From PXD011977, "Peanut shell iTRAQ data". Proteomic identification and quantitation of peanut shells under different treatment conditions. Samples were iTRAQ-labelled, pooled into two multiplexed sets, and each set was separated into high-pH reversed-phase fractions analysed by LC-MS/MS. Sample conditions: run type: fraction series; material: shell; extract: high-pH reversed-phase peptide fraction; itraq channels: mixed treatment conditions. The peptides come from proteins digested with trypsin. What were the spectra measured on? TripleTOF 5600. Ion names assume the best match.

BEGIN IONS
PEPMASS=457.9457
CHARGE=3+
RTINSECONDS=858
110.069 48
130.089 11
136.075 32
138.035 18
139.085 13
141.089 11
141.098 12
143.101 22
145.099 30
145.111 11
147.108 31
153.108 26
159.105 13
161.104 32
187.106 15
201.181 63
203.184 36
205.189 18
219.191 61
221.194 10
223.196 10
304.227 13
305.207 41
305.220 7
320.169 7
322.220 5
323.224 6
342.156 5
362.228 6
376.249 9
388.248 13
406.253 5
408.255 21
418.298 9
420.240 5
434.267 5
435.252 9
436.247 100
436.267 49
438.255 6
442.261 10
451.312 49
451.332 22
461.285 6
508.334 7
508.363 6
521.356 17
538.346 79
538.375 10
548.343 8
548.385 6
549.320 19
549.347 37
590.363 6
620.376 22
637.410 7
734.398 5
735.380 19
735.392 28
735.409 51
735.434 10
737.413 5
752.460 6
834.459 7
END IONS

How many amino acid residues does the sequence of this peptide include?
Residue count: 7.

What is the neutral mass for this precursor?
The value is 1370.815 Da, the product of (m/z − 1.00728) and 3.

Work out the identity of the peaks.
451.312 (y1 +K(itraq8)), 538.346 (y2 +S), 637.410 (y3 +V), 752.460 (y4 +D), 436.247 (b1 +(itraq8)-M), 549.347 (b2 +I), 620.376 (b3 +A), 735.409 (b4 +D), 834.459 (b5 +V), 408.255 (a1)

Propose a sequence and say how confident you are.
- (itraq8)-MIADVSK(itraq8) [very strong, 99%]